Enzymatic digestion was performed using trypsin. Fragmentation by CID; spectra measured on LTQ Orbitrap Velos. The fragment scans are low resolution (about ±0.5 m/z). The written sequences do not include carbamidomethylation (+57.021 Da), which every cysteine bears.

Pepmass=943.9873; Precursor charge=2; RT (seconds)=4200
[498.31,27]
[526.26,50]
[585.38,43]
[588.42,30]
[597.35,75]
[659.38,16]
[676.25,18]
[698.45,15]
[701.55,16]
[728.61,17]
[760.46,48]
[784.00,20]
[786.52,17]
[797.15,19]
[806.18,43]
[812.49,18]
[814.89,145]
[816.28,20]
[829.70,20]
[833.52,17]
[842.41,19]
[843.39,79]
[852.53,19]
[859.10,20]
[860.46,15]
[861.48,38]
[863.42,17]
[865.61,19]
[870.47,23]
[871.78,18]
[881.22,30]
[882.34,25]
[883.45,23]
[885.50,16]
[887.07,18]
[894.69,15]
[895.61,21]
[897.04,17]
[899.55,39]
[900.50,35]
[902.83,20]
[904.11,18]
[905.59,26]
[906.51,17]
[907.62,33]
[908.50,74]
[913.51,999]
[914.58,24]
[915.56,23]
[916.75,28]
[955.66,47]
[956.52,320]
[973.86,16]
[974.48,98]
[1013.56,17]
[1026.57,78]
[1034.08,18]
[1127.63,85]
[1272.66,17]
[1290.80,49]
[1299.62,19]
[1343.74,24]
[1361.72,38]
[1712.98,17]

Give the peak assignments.
a5: 498.31
b5: 526.26
y5: 588.42
b6: 597.35
b7: 760.46
y15++: 814.89
b8-H2O: 843.39
b8: 861.48
y8-H2O: 895.61
y8: 913.51
y8 isotope: 914.58
b9-H2O: 956.52
b9: 974.48
y9: 1026.57
y10: 1127.63
y11: 1290.80
y12-H2O: 1343.74
y12: 1361.72

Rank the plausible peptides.
(pyro)-QFPGIAYTIPDLDAQVR (99%)

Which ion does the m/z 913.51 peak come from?
m/z 913.51 = y8; the last 8 residues (PDLDAQVR), charge 1+.